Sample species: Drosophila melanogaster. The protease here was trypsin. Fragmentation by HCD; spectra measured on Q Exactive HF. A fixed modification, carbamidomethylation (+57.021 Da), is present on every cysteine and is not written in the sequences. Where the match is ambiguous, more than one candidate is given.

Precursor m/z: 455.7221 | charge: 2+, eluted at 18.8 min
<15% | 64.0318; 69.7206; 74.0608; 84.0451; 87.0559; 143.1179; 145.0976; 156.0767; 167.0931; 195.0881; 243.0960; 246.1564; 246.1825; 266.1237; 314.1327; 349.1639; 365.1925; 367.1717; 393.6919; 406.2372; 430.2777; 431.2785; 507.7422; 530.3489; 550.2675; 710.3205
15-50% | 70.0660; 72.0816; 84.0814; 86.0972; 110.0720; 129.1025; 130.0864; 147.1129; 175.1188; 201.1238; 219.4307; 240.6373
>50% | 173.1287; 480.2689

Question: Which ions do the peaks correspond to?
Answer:
70.0660 imm. P
86.0972 imm. L/I
110.0720 imm. H
173.1287 a2
175.1188 y1
201.1238 b2
240.6373 y4 2+
246.1564 y2
480.2689 y4
710.3205 y6

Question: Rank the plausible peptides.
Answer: SLDDPHAR (95%)

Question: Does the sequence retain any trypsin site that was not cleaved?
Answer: Count: 0.

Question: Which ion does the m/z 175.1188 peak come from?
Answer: m/z 175.1188 is labelled y1, which refers to the last residue (R), charge 1+.

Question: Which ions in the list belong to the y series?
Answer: y1, y2, y4 and y6.

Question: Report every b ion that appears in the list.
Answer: b2.